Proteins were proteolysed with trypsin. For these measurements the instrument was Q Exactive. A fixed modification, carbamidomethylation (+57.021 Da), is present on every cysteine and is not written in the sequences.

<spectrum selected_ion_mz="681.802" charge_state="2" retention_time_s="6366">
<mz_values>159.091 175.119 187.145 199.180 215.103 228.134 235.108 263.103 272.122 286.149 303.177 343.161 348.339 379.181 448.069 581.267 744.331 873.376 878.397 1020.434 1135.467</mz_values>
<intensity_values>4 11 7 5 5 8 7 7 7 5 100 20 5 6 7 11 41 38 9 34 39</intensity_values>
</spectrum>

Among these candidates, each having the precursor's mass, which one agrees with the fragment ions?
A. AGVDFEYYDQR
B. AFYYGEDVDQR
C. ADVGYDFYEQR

Choice A (AGVDFEYYDQR).

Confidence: 0.99
Annotation: {"175.119": "y1", "303.177": "y2", "581.267": "y4", "744.331": "y5", "873.376": "y6", "1020.434": "y7", "1135.467": "y8", "228.134": "b3", "343.161": "b4", "286.149": "y2-NH3", "215.103": "internal VD", "235.108": "internal DF-CO", "263.103": "internal DF", "272.122": "internal GVD"}